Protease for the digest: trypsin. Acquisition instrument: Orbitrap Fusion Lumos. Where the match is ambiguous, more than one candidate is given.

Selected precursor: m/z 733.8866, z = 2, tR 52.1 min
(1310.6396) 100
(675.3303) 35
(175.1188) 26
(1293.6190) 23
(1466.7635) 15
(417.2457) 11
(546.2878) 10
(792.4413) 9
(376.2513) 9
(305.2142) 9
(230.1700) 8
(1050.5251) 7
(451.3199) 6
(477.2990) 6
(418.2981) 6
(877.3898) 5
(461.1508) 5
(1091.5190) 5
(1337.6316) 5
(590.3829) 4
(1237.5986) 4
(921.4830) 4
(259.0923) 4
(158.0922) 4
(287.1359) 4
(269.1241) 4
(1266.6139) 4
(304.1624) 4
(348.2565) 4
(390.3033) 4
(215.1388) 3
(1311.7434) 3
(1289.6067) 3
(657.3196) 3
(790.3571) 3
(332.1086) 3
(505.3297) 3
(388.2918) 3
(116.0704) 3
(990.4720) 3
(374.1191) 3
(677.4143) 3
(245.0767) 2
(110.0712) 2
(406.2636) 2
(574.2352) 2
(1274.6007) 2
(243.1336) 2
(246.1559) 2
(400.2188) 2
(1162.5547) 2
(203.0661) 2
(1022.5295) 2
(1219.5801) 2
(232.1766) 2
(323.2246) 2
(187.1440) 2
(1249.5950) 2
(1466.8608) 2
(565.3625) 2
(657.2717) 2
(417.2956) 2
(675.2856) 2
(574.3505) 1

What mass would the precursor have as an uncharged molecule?
Subtract 1.00728 from the m/z and multiply the result by 2: 1465.759 Da.

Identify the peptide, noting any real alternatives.
[+304.2071]-ATISDEEIER (0.99)

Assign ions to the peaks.
675.3303 (y5), 175.1188 (y1), 1466.7635 (precursor), 417.2457 (y3), 546.2878 (y4), 792.4413 (b5), 376.2513 (b1), 305.2142 (tag ion), 1050.5251 (b7), 477.2990 (b2), 877.3898 (y7), 461.1508 (SDEE internal), 1091.5190 (y9), 590.3829 (b3), 921.4830 (b6), 158.0922 (y1-NH3), 287.1359 (y2-NH3), 304.1624 (y2), 348.2565 (a1), 657.3196 (y5-H2O), 790.3571 (y6), 332.1086 (SDE internal), 990.4720 (y8), 374.1191 (DEE internal), 677.4143 (b4), 400.2188 (y3-NH3), 1022.5295 (a7)

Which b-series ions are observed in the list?
b1, b2, b3, b4, b5, b6 and b7.

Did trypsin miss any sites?
The peptide contains none.